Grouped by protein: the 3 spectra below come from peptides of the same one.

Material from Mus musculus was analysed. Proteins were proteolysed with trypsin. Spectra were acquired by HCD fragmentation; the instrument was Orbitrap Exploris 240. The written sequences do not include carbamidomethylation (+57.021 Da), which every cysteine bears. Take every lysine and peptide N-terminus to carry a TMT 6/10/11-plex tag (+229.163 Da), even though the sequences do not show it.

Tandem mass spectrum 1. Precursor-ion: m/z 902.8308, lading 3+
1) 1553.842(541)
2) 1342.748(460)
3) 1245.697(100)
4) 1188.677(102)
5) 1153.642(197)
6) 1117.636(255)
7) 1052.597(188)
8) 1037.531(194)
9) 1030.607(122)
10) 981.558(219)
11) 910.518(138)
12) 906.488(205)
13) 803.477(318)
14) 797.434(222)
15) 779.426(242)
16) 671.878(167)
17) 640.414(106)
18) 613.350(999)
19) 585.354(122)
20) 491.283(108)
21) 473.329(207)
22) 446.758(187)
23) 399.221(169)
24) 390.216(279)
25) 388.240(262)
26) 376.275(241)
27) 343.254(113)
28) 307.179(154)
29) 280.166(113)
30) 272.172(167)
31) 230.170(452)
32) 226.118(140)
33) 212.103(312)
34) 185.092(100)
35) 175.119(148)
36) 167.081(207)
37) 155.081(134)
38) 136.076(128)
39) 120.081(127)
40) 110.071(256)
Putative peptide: SAPQPSLAATPNPGASQVYAALLPR
Confidence: high
Peak assignments: [(175.12, "y1"), (272.17, "y2"), (640.41, "y6"), (803.48, "y7"), (1030.61, "y9"), (1117.64, "y10"), (1188.68, "y11"), (1245.70, "y12"), (1342.75, "y13"), (671.88, "y13^2+"), (1553.84, "y15"), (388.24, "b2"), (613.35, "b4"), (797.43, "b6"), (910.52, "b7"), (981.56, "b8"), (1052.60, "b9"), (1153.64, "b10"), (779.43, "b6-H2O"), (585.35, "a4"), (155.08, "internal PG"), (167.08, "internal PS-H2O"), (185.09, "internal PS"), (212.10, "internal PN"), (226.12, "internal PQ"), (136.08, "Imm-Y"), (230.17, "intact tag")]

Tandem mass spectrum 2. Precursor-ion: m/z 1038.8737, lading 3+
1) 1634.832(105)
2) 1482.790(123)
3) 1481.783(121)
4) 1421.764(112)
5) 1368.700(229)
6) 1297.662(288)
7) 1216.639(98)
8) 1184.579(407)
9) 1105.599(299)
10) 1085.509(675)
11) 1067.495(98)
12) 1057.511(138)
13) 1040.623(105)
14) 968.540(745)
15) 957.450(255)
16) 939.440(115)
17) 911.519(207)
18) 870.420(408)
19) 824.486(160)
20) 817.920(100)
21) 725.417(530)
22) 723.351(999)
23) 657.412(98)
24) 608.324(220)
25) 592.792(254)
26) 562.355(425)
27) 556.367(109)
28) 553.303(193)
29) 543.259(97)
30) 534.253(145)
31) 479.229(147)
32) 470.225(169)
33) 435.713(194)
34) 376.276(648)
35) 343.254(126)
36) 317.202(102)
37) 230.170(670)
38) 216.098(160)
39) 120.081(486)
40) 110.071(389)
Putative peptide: SSGFDFSQVLALSGAGQQHGSVYWK
Confidence: high
Peak assignments: [(376.28, "y1"), (562.36, "y2"), (725.42, "y3"), (824.49, "y4"), (911.52, "y5"), (968.54, "y6"), (1105.60, "y7"), (553.30, "y7^2+"), (317.20, "b1"), (608.32, "b4"), (723.35, "b5"), (870.42, "b6"), (957.45, "b7"), (1085.51, "b8"), (1184.58, "b9"), (1297.66, "b10"), (1368.70, "b11"), (1481.78, "b12"), (1216.64, "y8-NH3"), (939.44, "b7-H2O"), (1067.50, "b8-H2O"), (1057.51, "a8"), (216.10, "internal SQ"), (110.07, "Imm-H"), (120.08, "Imm-F"), (230.17, "intact tag"), (1482.79, "b12 M+1")]

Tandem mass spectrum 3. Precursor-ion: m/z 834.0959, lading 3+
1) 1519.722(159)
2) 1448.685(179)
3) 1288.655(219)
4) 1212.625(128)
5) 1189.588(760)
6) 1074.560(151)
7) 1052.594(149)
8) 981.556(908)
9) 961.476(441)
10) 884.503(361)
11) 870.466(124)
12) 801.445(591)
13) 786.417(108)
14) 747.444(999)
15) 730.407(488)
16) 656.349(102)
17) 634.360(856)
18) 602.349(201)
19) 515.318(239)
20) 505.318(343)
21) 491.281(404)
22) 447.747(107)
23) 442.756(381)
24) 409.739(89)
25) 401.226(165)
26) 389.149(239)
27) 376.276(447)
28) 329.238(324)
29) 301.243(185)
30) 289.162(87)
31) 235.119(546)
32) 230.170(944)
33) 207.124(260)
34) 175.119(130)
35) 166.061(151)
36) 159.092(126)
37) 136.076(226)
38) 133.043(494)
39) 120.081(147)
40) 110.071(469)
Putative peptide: VWSQACLDVCAPHLEEK
Confidence: high
Peak assignments: [(376.28, "y1"), (505.32, "y2"), (634.36, "y3"), (747.44, "y4"), (884.50, "y5"), (442.76, "y5^2+"), (981.56, "y6"), (491.28, "y6^2+"), (1052.59, "y7"), (1212.63, "y8"), (656.35, "y9^2+"), (329.24, "b1"), (515.32, "b2"), (602.35, "b3"), (730.41, "b4"), (801.45, "b5"), (961.48, "b6"), (1074.56, "b7"), (1189.59, "b8"), (1288.66, "b9"), (1448.69, "b10"), (1519.72, "b11"), (301.24, "a1"), (207.12, "internal PH-CO"), (235.12, "internal PH"), (389.15, "internal CLD"), (110.07, "Imm-H"), (133.04, "Imm-C(cam)"), (159.09, "Imm-W"), (230.17, "intact tag")]

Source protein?
Xylulose kinase (Xylb, Q3TNA1).

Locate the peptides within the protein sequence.
SSGFDFSQVLALSGAGQQHGSVYWK (96-120), VWSQACLDVCAPHLEEK (243-259), SAPQPSLAATPNPGASQVYAALLPR (510-534).

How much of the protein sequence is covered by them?
Out of 551 residues, 67; that is 12%.